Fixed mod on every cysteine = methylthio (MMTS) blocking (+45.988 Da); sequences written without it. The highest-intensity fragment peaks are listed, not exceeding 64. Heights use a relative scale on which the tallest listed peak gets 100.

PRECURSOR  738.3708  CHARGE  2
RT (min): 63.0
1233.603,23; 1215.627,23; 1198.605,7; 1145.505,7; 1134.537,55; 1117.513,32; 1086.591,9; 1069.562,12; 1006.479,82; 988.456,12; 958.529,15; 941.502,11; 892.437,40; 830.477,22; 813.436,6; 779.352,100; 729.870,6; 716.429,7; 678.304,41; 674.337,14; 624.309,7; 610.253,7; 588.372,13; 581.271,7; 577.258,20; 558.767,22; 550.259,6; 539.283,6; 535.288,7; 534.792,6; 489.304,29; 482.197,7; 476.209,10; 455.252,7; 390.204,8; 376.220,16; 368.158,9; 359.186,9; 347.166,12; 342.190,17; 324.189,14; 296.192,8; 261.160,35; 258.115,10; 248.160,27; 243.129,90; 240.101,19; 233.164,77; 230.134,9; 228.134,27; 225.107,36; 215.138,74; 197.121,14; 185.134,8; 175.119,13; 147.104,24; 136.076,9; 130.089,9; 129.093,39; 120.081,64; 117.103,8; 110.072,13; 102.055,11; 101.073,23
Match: ELVQNLTTTEDGR
Confidence: high, 99%
Modifications: none
Formula: C60H102N18O25
Theoretical neutral mass: 1474.7264 Da
Error: +0.5 ppm
Explained intensity: 41%
Bonds covered: 10 of 12
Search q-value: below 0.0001
Protein: Lymphocyte cytosolic protein 1 (LCP1, A0A8V0XLM7)
Position in protein: 92-104
Taxon: Gallus gallus
Precursor neutral mass: 1474.727 Da
Order taken from the database: E1-L2, D11-G12
Interpreted peaks:
mz,ion
102.06,a1
175.12,y1
215.14,a2
228.13,int VQ
324.19,b3-H2O
347.17,y3
476.21,y4
558.77,y10-H2O++
577.26,y5
678.30,y6
779.35,y7
892.44,y8
1006.48,y9
1117.51,y10-NH3
1134.54,y10
1233.60,y11
Looks chimeric with: FLEQQNQVLQTK (2+), giving y2 248.16, b2 261.16, y3 376.22, b3 390.20, y4 489.30, y5 588.37, y6 716.43, y7 830.48, y8 958.53, y9 1086.59, y10 1215.63

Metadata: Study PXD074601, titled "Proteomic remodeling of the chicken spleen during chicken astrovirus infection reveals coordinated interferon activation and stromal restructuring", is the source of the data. Organism(s): Gallus gallus. The digesting enzyme was trypsin. What were the spectra measured on? Q Exactive.